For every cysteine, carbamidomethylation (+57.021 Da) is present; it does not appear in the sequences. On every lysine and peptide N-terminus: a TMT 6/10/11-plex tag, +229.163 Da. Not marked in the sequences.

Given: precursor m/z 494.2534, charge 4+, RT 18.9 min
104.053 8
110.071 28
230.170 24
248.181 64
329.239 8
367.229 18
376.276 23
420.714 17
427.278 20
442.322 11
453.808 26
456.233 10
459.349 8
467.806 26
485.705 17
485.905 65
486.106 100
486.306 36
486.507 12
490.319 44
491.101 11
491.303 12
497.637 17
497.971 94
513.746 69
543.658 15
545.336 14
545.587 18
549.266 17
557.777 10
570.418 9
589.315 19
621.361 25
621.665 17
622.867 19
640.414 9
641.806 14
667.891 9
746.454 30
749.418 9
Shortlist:
1. HPGDFGADAQGAMNK, 0.99
Mass error: +0.7 ppm
Matched intensity: 30%
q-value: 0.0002
Source protein: Myoglobin (MB, P02144)
Protein positions: 120-134
Precursor neutral mass: 1972.984 Da
Order not shown by the fragments: P2-G6
Marked peaks:
mz,ion
104.053,Imm-M
110.071,Imm-H
230.170,tag ion
367.229,b1
376.276,y1
420.714,b6 2+
456.233,b7 2+
490.319,y2
513.746,b8 2+
549.266,b9 2+
621.361,y3
641.806,b11 2+
749.418,y5

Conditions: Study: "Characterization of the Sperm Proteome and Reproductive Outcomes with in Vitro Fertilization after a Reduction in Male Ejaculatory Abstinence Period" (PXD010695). The sample originates from Homo sapiens. Experimental condition: material: sperm from semen; clinical group: normal. The digesting enzyme was trypsin. Fragmentation was carried out by HCD, with Orbitrap Fusion as the instrument.